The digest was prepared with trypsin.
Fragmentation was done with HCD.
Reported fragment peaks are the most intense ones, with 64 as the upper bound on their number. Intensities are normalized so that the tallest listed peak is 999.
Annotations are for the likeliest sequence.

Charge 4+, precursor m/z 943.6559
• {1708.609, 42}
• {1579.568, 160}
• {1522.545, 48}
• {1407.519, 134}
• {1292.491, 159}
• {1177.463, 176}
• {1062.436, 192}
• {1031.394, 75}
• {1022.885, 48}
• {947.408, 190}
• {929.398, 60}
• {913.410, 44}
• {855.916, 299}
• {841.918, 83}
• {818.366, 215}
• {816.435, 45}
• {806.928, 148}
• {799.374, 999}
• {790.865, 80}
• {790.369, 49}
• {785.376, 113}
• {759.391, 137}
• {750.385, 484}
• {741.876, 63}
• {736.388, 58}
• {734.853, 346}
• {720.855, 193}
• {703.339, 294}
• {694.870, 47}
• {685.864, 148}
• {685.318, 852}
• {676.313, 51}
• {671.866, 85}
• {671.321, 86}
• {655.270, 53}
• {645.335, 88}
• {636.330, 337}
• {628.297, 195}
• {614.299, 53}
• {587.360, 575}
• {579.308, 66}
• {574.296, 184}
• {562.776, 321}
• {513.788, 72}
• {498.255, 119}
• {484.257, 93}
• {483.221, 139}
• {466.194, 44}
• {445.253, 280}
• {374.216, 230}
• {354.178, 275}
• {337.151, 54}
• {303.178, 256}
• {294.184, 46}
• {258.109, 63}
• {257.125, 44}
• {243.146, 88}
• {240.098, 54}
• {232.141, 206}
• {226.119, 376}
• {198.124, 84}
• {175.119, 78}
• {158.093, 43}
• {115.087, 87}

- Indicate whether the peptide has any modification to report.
  Yes: a TMTpro tag on the N-terminus and phosphorylation on S3.

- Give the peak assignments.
  175.119 [y1 +R], 232.141 [y2 +G], 303.178 [y3 +A], 374.216 [y4 +A], 445.253 [y5 +A], 574.296 [y6 +E], 703.339 [y7 +E], 818.366 [y8 +D], 947.408 [y9 +E], 1062.436 [y10 +D], 1177.463 [y11 +D], 1292.491 [y12 +D], 1407.519 [y13 +D], 1522.545 [y14 +D], 1579.568 [y15 +G], 1708.609 [y16 +E], 1031.394 [y19 2+ +PQQ], 498.255 [b7 2+], 562.776 [b8 2+ +E], 628.297 [b9 2+ +M], 685.318 [b10 2+ +N], 734.853 [b11 2+ +V], 799.374 [b12 2+ +E], 855.916 [b13 2+ +L], 158.093 [y1-NH3], 929.398 [y9-H2O], 1022.885 [y19-NH3 2+], 587.360 [b3-H3PO4], 294.184 [b3-H3PO4 2+], 513.788 [b8-H3PO4 2+], 579.308 [b9-H3PO4 2+], 636.330 [b10-H3PO4 2+], 676.313 [b10-H2O 2+], 685.864 [b11-H3PO4 2+], 750.385 [b12-H3PO4 2+], 790.369 [b12-H2O 2+], 790.865 [b12-NH3 2+], 806.928 [b13-H3PO4 2+], 198.124 [int(PQ-CO)], 226.119 [int(PQ)], 240.098 [int(QE-H2O)], 257.125 [int(QQ)], 258.109 [int(QE)], 354.178 [int(PQQ)], 483.221 [int(PQQE)], 655.270 [int(PQQEGD)]

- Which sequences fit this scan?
  #1 [TMTpro]-RGS[Phospho]PGGVEMNVELPQQEGDDDDDEDEEAAAGR: 99%